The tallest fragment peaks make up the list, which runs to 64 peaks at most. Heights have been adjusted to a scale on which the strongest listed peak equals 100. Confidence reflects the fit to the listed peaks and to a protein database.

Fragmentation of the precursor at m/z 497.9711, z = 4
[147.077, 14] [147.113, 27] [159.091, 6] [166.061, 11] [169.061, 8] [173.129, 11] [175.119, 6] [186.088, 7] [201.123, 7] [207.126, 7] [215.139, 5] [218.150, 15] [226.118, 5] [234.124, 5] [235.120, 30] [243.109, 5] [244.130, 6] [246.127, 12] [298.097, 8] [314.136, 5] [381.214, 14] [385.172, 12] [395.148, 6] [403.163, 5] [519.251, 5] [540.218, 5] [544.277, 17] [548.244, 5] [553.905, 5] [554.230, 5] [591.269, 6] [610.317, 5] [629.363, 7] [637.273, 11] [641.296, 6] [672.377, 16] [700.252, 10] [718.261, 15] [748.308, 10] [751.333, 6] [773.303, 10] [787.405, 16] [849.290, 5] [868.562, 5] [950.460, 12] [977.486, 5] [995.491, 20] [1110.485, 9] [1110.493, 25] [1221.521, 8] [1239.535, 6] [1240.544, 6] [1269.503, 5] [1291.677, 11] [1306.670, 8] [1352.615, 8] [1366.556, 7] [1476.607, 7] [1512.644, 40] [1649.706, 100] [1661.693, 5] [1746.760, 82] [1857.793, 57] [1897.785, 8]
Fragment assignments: y1 +K (147.113); y2 +A (218.150); y3 +Y (381.214); y4 +Y (544.277); y5 +K (672.377); y6 +D (787.405); y7 +Y (950.460); y8 +C[Carbamidomethyl] (1110.493); y9 +E (1239.535); y10 +L (1352.615); y11 +C[Carbamidomethyl] (1512.644); y12 +H (1649.706); y13 +P (1746.760); b3 +GGQ (243.109); y2-NH3 (201.123); y9-H2O (1221.521); y11-NH3++ (748.308); y14-NH3 (1857.793); GQ internal (186.088); PH-CO internal (207.126); QP internal (226.118); PH internal (235.120); DK internal (244.130); HC[Carbamidomethyl] internal (298.097); PHC[Carbamidomethyl] internal (395.148); C[Carbamidomethyl]LE internal (403.163); PHC[Carbamidomethyl]LE internal (637.273); y9 M+1 (1240.544)
Candidates, best first:
  GGQPHC[Carbamidomethyl]LEC[Carbamidomethyl]YDKYYAK (high, 99%)
Chemical formula: C87H125N23O27S2; Matched intensity: 67%; Backbone bonds with an ion: 13 of 15; Neutral mass: 1987.855 Da; Residues the ladder does not order: G1-Q3

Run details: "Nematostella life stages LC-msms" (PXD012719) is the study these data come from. Species sampled: Nematostella vectensis. Digestion: trypsin. Spectra were acquired on Q Exactive. These are deconvoluted peaks, so an ion of higher charge, the precursor included, can appear at its 1+ m/z.